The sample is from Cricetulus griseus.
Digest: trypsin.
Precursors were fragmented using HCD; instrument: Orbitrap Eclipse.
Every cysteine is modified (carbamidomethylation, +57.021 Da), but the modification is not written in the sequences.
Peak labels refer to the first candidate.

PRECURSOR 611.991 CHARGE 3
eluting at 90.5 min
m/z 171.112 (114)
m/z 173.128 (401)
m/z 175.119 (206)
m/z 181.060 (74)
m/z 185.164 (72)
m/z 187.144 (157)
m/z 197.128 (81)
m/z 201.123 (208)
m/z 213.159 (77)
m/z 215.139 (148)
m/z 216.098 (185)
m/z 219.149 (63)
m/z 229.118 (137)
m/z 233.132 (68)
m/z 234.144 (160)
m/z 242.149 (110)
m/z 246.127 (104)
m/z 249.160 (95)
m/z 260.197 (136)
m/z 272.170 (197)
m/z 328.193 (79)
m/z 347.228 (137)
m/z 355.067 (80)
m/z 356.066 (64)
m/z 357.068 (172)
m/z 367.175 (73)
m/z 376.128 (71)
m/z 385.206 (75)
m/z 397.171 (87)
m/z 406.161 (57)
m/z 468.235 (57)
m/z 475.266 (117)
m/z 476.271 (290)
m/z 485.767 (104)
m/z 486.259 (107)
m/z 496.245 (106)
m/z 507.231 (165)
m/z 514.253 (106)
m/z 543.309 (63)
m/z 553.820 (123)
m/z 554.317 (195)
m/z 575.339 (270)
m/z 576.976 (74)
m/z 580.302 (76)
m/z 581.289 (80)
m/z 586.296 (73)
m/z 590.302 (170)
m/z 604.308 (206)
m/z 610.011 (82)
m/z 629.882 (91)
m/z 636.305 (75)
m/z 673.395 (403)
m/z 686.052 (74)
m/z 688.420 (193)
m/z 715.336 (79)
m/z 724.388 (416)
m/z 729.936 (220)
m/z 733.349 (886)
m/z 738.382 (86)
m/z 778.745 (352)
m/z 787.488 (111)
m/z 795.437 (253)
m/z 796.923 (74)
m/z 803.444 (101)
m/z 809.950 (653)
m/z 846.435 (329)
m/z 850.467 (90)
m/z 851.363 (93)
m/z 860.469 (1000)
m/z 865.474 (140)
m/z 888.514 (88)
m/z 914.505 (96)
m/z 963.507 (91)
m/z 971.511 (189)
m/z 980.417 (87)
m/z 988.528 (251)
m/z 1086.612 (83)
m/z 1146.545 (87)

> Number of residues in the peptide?
16 residues in total.

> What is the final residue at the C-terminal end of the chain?
K (lysine).

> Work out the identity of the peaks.
860.47 (y8); 733.35 (b6); 846.44 (b7); 476.27 (y4); 575.34 (y5); 988.53 (y9); 604.31 (b5); 688.42 (y6); 971.51 (y9-NH3); 234.14 (y2); 347.23 (y3); 475.27 (b4); 486.26 (y9-NH3 2+); 485.77 (y9-H2O 2+); 803.44 (y7); 1146.55 (b10); 715.34 (b6-H2O); 328.19 (b3); 385.21 (internal GDLV); 367.18 (b6 2+); 586.30 (b5-H2O); 406.16 (internal FEE)

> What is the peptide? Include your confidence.
KQAFEELQGDLVELSK - near certain, 99%

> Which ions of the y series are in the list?
y2, y3, y4, y5, y6, y7, y8 and y9.